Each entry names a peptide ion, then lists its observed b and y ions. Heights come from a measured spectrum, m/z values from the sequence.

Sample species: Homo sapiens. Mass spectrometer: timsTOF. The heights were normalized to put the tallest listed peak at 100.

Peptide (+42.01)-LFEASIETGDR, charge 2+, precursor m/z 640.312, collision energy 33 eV
303.170 -- 38 <b2>
347.167 -- 25 <y3>
432.213 -- 40 <b3>
448.215 -- 28 <y4>
503.250 -- 32 <b4>
577.258 -- 52 <y5>
590.282 -- 24 <b5>
690.342 -- 15 <y6>
703.366 -- 16 <b6>
777.374 -- 53 <y7>
832.409 -- 14 <b7>
848.411 -- 85 <y8>
977.453 -- 100 <y9>
1105.505 -- 11 <b10>
1124.522 -- 15 <y10>

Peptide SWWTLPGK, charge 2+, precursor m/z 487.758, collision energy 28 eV
274.119 -- 25 <b2>
301.187 -- 45 <y3>
414.271 -- 22 <y4>
460.198 -- 20 <b3>
515.319 -- 21 <y5>
561.246 -- 23 <b4>
701.398 -- 100 <y6>
771.382 -- 10 <b6>
887.477 -- 17 <y7>

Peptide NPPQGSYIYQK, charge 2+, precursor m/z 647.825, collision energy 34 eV
275.171 -- 50 <y2>
309.156 -- 65 <b3>
438.235 -- 45 <y3>
551.319 -- 47 <y4>
714.382 -- 34 <y5>
744.331 -- 39 <b7>
801.414 -- 60 <y6>
857.415 -- 39 <b8>
858.436 -- 46 <y7>
986.494 -- 52 <y8>
1020.479 -- 37 <b9>
1083.547 -- 100 <y9>
1148.537 -- 56 <b10>

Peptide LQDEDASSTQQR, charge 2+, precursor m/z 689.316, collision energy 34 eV
357.177 -- 66 <b3>
431.236 -- 80 <y3>
532.284 -- 52 <y4>
601.246 -- 60 <b5>
619.316 -- 78 <y5>
672.284 -- 91 <b6>
706.348 -- 55 <y6>
759.316 -- 74 <b7>
777.385 -- 100 <y7>
846.348 -- 62 <b8>
892.412 -- 54 <y8>
1021.454 -- 48 <y9>
1136.481 -- 93 <y10>

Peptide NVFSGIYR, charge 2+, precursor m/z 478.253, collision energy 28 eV
338.182 -- 23 <y2>
361.187 -- 43 <b3>
448.219 -- 14 <b4>
451.266 -- 25 <y3>
508.288 -- 16 <y4>
595.320 -- 21 <y5>
742.388 -- 100 <y6>
841.457 -- 12 <y7>

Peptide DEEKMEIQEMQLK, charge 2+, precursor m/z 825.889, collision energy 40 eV
245.077 -- 82 <b2>
374.119 -- 75 <b3>
502.214 -- 62 <b4>
519.296 -- 48 <y4>
648.339 -- 57 <y5>
762.297 -- 54 <b6>
776.397 -- 40 <y6>
875.382 -- 97 <b7>
889.481 -- 45 <y7>
1003.440 -- 79 <b8>
1018.524 -- 100 <y8>
1132.483 -- 76 <b9>
1149.564 -- 46 <y9>

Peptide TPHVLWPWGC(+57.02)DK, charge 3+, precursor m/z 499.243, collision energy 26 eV
367.703 -- 62 <b6++>
381.666 -- 37 <y6++>
422.170 -- 46 <y3>
435.235 -- 59 <b4>
479.192 -- 51 <y4>
531.247 -- 38 <y8++>
548.319 -- 93 <b5>
665.271 -- 53 <y5>
734.398 -- 25 <b6>
762.324 -- 100 <y6>
831.451 -- 58 <b7>
1017.531 -- 32 <b8>
1061.487 -- 34 <y8>

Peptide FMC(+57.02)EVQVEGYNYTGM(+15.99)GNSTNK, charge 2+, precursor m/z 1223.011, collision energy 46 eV
449.235 -- 80 <y4>
568.189 -- 88 <b4>
620.300 -- 60 <y6>
667.258 -- 100 <b5>
795.316 -- 64 <b6>
824.357 -- 67 <y8>
894.385 -- 91 <b7>
1202.511 -- 49 <y11>
1422.595 -- 37 <y13>
1551.638 -- 69 <y14>

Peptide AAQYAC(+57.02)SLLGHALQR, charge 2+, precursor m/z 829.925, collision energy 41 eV
271.140 -- 25 <b3>
303.178 -- 26 <y2>
416.262 -- 33 <y3>
434.203 -- 18 <b4>
487.299 -- 20 <y4>
505.241 -- 10 <b5>
624.358 -- 24 <y5>
665.271 -- 12 <b6>
681.379 -- 43 <y6>
752.303 -- 18 <b7>
794.463 -- 100 <y7>
865.387 -- 15 <b8>
907.547 -- 14 <y8>
978.471 -- 16 <b9>
994.579 -- 24 <y9>
1035.493 -- 23 <b10>
1154.610 -- 37 <y10>
1172.552 -- 23 <b11>
1225.647 -- 27 <y11>
1243.589 -- 6 <b12>
1356.673 -- 18 <b13>
1388.710 -- 17 <y12>
1484.731 -- 16 <b14>
1516.769 -- 12 <y13>

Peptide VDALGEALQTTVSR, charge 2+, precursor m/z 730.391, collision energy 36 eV
215.103 -- 29 <b2>
262.151 -- 15 <y2>
286.140 -- 33 <b3>
361.219 -- 13 <y3>
399.224 -- 11 <b4>
456.245 -- 15 <b5>
462.267 -- 10 <y4>
563.315 -- 46 <y5>
585.288 -- 17 <b6>
656.325 -- 4 <b7>
691.373 -- 31 <y6>
769.409 -- 11 <b8>
804.457 -- 24 <y7>
875.495 -- 25 <y8>
897.468 -- 6 <b9>
998.515 -- 4 <b10>
1004.537 -- 21 <y9>
1061.559 -- 100 <y10>
1174.643 -- 8 <y11>
1198.631 -- 7 <b12>
1245.680 -- 6 <y12>
1360.707 -- 7 <y13>

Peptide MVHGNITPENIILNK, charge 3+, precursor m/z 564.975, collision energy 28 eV
368.175 -- 26 <b3>
374.240 -- 39 <y3>
377.189 -- 68 <b7++>
425.197 -- 25 <b4>
470.777 -- 100 <y8++>
487.324 -- 29 <y4>
490.237 -- 43 <b9++>
521.301 -- 29 <y9++>
539.240 -- 56 <b5>
547.258 -- 66 <b10++>
600.408 -- 23 <y5>
652.324 -- 79 <b6>
714.451 -- 40 <y6>
716.884 -- 52 <b13++>
753.371 -- 52 <b7>
843.493 -- 28 <y7>
940.546 -- 43 <y8>
979.467 -- 25 <b9>
1093.510 -- 18 <b10>
1206.594 -- 19 <b11>